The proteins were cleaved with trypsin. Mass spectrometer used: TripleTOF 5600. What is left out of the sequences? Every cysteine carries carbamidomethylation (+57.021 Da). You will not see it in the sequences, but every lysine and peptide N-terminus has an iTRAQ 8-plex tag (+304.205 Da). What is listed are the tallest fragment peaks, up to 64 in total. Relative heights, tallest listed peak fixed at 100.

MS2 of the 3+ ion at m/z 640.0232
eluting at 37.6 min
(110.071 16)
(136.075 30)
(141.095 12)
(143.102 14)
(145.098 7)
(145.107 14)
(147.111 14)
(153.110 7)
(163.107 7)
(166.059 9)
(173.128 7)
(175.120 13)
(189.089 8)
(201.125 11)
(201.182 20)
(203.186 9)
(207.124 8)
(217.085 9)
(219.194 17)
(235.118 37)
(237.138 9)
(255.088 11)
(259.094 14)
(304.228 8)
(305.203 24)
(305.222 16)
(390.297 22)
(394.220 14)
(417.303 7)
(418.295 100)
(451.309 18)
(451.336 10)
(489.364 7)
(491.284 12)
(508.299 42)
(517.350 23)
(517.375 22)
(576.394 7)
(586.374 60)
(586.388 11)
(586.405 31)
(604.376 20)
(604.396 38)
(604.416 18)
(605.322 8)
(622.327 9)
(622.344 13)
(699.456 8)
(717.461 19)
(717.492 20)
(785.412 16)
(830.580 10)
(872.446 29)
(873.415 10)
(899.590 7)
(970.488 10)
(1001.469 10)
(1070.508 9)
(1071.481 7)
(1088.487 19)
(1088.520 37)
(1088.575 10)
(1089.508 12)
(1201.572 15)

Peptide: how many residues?
It has 14 residues.

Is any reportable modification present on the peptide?
No.

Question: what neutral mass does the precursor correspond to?
Computed: 1917.048 Da. Method: (m/z − 1.00728) × 3.

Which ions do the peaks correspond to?
175.120 (y1 +R), 508.299 (y4 +PHV), 622.344 (y5 +N), 785.412 (y6 +Y), 872.446 (y7 +S), 1001.469 (y8 +E), 1088.520 (y9 +S), 418.295 (b1 +I), 517.375 (b2 +V), 604.396 (b3 +S), 717.492 (b4 +L), 830.580 (b5 +L), 394.220 (y3-NH3), 491.284 (y4-NH3), 605.322 (y5-NH3), 1070.508 (y9-H2O), 1071.481 (y9-NH3), 586.388 (b3-H2O), 899.590 (b6-H2O), 390.297 (a1), 489.364 (a2), 576.394 (a3), 173.128 (int(SL-CO)), 189.089 (int(SE-CO)), 201.125 (int(SL)), 207.124 (int(PH-CO)), 217.085 (int(SE)), 235.118 (int(PH)), 237.138 (int(HV)), 110.071 (Imm-H), 136.075 (Imm-Y)

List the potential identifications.
IVSLLSESYNPHVR 99%

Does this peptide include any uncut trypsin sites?
It has none.

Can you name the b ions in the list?
b1, b2, b3, b4 and b5.